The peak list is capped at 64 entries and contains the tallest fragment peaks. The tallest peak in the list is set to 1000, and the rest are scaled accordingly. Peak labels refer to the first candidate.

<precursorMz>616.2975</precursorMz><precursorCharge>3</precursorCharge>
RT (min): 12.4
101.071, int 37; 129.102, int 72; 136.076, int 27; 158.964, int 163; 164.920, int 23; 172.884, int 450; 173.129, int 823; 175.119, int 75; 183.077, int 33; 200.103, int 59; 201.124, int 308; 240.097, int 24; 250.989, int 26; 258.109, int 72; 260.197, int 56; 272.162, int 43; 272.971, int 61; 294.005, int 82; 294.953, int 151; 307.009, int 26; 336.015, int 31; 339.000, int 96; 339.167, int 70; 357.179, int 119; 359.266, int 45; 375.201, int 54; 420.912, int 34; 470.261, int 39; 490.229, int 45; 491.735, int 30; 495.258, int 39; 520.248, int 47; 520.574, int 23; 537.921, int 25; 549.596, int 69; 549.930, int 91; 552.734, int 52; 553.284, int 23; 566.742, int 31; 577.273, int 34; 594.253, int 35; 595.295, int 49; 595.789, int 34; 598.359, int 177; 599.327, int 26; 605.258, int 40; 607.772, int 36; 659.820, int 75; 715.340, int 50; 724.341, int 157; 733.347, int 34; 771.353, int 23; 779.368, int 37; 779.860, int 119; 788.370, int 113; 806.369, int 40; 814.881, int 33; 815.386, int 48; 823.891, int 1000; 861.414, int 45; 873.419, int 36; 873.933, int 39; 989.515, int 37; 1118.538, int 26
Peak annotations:
101.071  immonium Q
173.129  a2+
175.119  y1+
200.103  int. AQ
201.124  b2+
240.097  int. QE-H2O
258.109  int. QE
272.162  b3+
375.201  y3+
490.229  y4+
495.258  y8++
549.596  y14+++
549.930  y14+++ isotope
595.295  y10++
605.258  y5+
659.820  y11++
715.340  y6-H2O+
724.341  y12++
733.347  y6+
779.368  y13-H2O++
779.860  y13-NH3++
788.370  y13++
814.881  y14-H2O++
815.386  y14-NH3++
823.891  y14++
861.414  y7+
873.419  y15++
989.515  y8+
1118.538  y9+
Top hit: TVAQEEAEKQKDDAER (prob. 99%)
Formula: C74H123N23O32; Explained intensity: 61%; Bond coverage: 14 of 15; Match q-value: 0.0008; Order not fixed by the main ion series: A14-E15

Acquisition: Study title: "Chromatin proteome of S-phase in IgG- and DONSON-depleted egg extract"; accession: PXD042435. Derived from Xenopus laevis. Sample details: material: egg extract replicating chromatin; fraction: band 02. Protein cleavage by trypsin. Data acquired on Orbitrap Fusion Lumos.